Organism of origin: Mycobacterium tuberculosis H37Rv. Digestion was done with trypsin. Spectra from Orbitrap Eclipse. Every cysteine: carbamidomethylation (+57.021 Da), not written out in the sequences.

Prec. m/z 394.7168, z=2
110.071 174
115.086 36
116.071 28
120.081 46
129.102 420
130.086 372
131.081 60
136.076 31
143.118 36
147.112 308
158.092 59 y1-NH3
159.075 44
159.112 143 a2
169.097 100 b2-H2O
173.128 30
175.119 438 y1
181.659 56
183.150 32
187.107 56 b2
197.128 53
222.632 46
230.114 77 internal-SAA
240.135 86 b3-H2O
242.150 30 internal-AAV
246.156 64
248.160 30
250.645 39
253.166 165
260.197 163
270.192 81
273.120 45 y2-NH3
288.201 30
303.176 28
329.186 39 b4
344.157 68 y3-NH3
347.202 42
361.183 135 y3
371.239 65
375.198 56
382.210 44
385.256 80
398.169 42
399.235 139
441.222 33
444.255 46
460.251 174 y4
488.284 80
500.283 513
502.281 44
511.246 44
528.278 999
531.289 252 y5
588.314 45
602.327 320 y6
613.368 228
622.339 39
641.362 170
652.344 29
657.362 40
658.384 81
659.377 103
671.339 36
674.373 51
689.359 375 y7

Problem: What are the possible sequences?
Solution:
#1 VSAAVADR (confidence 0.99)

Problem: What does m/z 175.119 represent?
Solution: m/z 175.119 is y1: the last residue (R), charge 1+.

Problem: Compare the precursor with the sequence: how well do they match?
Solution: The computed m/z is 394.7167; the error is therefore +0.3 ppm.

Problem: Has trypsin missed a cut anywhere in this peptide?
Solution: It has none.

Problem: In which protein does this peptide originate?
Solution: Polyketide cyclase / dehydrase and lipid transport (Rv2186c, O53520), residues 19 to 26.